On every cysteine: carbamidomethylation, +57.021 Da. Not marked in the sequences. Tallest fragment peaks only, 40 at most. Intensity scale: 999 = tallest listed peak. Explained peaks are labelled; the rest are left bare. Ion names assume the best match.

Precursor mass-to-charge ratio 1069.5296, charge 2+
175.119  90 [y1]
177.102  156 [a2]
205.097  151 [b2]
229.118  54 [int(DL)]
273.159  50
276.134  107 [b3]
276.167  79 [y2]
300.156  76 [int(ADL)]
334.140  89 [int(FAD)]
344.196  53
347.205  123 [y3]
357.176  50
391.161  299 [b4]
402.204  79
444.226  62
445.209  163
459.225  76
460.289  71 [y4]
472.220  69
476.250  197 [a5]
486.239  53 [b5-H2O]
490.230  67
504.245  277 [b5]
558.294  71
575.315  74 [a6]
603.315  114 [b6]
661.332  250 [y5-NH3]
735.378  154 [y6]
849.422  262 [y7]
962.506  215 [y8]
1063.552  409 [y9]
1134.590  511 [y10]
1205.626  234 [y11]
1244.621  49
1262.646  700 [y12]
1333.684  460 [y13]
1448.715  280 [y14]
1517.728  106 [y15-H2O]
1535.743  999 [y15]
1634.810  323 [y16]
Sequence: GFADLVSDAGAATLNGW(+31.99)LATR
Confidence: good
Molecular formula: C93H144N26O32
Theoretical neutral mass: 2137.0440 Da
Precursor mass error: +0.3 ppm
Backbone bonds with an ion: 18 of 20
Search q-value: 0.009
From protein: Elongation factor 1-beta (BJF96_g4821, A0A2J8CWZ0)
Taxon: Verticillium dahliae
Order taken from the database: G1-F2, G16-W17

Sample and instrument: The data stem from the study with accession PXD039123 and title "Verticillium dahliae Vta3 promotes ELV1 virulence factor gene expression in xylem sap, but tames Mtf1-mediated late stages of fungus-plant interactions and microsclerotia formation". Biological source: Verticillium dahliae JR2. Proteolysis: trypsin. Data acquired on Q Exactive HF. Note that fragments of known charge are reported as if singly charged.